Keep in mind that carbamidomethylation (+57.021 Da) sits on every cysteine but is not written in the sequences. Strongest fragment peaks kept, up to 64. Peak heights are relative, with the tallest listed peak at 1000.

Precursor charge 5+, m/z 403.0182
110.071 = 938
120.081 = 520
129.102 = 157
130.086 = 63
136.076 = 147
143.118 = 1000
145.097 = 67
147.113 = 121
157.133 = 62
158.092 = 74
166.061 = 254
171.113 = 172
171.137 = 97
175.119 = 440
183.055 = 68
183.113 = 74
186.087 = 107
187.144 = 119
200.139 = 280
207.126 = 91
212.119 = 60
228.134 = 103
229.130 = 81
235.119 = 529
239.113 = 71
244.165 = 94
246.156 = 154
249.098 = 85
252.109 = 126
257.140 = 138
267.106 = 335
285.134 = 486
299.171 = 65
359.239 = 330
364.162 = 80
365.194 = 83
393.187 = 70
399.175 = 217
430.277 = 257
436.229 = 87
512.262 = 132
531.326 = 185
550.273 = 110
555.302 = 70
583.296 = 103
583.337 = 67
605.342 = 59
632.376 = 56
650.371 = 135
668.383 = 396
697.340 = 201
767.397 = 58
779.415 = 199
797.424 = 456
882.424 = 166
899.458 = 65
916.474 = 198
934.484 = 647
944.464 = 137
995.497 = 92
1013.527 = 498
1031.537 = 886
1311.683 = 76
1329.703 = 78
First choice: AVFHNLANLPHEHTAIAR - almost certain, 99%
Mods: none | Formula: C90H139N29O24 | Theoretical neutral mass: 2010.0548 Da | Explained intensity: 80% | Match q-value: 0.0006 | Measured neutral mass: 2010.055 Da | Stretches of unproven order: A1-V2, F3-L6, A7-L9
Peak assignments:
110.071 = 938 [Imm-H]
120.081 = 520 [Imm-F]
129.102 = 157 [unassigned]
130.086 = 63 [unassigned]
136.076 = 147 [unassigned]
143.118 = 1000 [a2+]
145.097 = 67 [unassigned]
147.113 = 121 [unassigned]
157.133 = 62 [unassigned]
158.092 = 74 [y1-NH3+]
166.061 = 254 [unassigned]
171.113 = 172 [b2+]
171.137 = 97 [unassigned]
175.119 = 440 [y1+]
183.055 = 68 [unassigned]
183.113 = 74 [unassigned]
186.087 = 107 [internal AN]
187.144 = 119 [unassigned]
200.139 = 280 [internal NL-CO]
207.126 = 91 [y4-NH3++]
212.119 = 60 [unassigned]
228.134 = 103 [internal NL]
229.130 = 81 [y2-NH3+]
235.119 = 529 [internal PH]
239.113 = 71 [internal HT]
244.165 = 94 [unassigned]
246.156 = 154 [y2+]
249.098 = 85 [internal HE-H2O]
252.109 = 126 [internal HN]
257.140 = 138 [internal FH-CO]
267.106 = 335 [internal HE]
285.134 = 486 [internal FH]
299.171 = 65 [internal NLA]
359.239 = 330 [y3+]
364.162 = 80 [internal PHE]
365.194 = 83 [internal HNL]
393.187 = 70 [unassigned]
399.175 = 217 [internal FHN]
430.277 = 257 [y4+]
436.229 = 87 [internal HNLA]
512.262 = 132 [internal FHNL]
531.326 = 185 [y5+]
550.273 = 110 [unassigned]
555.302 = 70 [unassigned]
583.296 = 103 [unassigned]
583.337 = 67 [unassigned]
605.342 = 59 [unassigned]
632.376 = 56 [unassigned]
650.371 = 135 [y6-H2O+]
668.383 = 396 [y6+]
697.340 = 201 [unassigned]
767.397 = 58 [unassigned]
779.415 = 199 [y7-H2O+]
797.424 = 456 [y7+]
882.424 = 166 [unassigned]
899.458 = 65 [unassigned]
916.474 = 198 [y8-H2O+]
934.484 = 647 [y8+]
944.464 = 137 [unassigned]
995.497 = 92 [unassigned]
1013.527 = 498 [y9-H2O+]
1031.537 = 886 [y9+]
1311.683 = 76 [y12-H2O+]
1329.703 = 78 [y12+]

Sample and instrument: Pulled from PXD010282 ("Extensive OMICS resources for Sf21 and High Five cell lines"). The study covers Spodoptera frugiperda and Trichoplusia ni. Conditions of this sample: strain: Sf21; material: cells; extract: tryptic peptides, high pH reversed-phase prefractionated; method: MaxQuant Andromeda peak list, HCD FTMS. Digestion protease: trypsin. Note that fragments of known charge are reported as if singly charged.